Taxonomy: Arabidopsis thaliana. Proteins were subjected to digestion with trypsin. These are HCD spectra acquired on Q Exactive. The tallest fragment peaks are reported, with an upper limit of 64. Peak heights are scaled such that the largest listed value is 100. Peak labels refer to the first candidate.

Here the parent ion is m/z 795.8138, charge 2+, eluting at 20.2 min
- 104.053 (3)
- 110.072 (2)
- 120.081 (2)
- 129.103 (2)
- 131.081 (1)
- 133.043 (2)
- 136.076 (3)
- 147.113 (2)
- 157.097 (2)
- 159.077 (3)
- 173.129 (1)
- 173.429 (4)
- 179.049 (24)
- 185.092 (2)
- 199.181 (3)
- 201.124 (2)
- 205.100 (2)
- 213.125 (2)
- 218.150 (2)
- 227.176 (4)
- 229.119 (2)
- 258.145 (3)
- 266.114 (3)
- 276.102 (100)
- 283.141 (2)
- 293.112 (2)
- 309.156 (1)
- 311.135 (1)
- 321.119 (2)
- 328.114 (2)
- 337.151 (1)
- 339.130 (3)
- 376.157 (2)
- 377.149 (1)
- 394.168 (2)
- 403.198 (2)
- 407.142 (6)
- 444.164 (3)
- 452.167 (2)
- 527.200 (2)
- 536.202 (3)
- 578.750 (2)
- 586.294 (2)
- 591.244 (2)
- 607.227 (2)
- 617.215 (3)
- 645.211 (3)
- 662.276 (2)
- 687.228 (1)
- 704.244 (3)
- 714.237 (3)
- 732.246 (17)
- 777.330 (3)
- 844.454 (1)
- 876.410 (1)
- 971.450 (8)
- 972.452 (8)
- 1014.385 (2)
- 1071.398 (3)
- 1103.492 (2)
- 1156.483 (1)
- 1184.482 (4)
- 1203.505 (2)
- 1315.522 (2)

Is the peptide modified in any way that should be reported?
Yes, as follows: carbamidomethylation on C4 and carbamidomethylation on C14.

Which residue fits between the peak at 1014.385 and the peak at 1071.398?
Observed difference: 57.013. Matching residue: glycine (G). Residue mass: 57.021.

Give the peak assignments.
{"179.049": "y1", "276.102": "y2", "407.142": "y3", "645.211": "b5", "732.246": "b6", "1014.385": "b9", "1071.398": "b10", "536.202": "b10 2+", "1184.482": "b11", "1315.522": "b12", "714.237": "b6-H2O", "527.200": "b10-H2O 2+", "205.100": "a2", "617.215": "a5", "1156.483": "a11", "157.097": "internal SP-CO", "185.092": "internal SP", "283.141": "internal PGQ", "104.053": "imm M", "110.072": "imm H", "133.043": "imm C(cam)"}

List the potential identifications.
TMDC[Carbamidomethyl]HSPGQGLMPC[Carbamidomethyl]
Assignment confidence: 0.99